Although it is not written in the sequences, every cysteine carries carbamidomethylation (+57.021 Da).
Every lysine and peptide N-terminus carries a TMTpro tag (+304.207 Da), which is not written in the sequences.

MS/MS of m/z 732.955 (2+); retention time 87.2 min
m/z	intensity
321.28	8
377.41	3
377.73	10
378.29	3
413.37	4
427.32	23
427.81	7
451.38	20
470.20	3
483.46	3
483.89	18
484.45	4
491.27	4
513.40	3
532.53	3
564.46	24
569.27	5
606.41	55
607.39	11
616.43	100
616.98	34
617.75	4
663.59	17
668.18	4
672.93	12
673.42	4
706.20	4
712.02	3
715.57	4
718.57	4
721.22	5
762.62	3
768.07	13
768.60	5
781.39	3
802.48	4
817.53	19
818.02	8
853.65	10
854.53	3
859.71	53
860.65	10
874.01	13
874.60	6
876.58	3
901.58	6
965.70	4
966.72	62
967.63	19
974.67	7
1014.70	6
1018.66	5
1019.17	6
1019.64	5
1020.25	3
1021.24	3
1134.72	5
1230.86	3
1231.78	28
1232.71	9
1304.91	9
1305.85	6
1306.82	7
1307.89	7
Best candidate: WDPVVLK
Conf.: 99%
Modified residues: only the fixed ones
Molecular formula: C58[13C]14H115N11[15N]4O16
Calculated monoisotopic mass: 1463.8997 Da
Backbone bonds with an ion: 6 of 6
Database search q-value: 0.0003
Protein's organism: Homo sapiens
Observed mass: 1463.895 Da
Residues the ladder does not order: none
Peak annotations: 451.38 is y1, 491.27 is b1, 564.46 is y2, 606.41 is b2, 607.39 is b2 13C, 663.59 is y3, 762.62 is y4, 802.48 is b4, 859.71 is y5, 860.65 is y5 13C, 901.58 is b5, 974.67 is y6, 1014.70 is b6

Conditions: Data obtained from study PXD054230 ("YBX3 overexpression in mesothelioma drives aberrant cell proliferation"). The sample under study is from Homo sapiens. Sample conditions: material: cultured cells; extract: OOPS interface (RNA-bound proteins); mixed conditions: mesothelioma patient-derived cell lines 7T, 8T, 13T and healthy primary control cells. Protein cleavage by trypsin. The mass spectrometer used was Orbitrap Fusion Lumos, with CID as the fragmentation method. Fragment masses are of low resolution, good to about 0.5 m/z.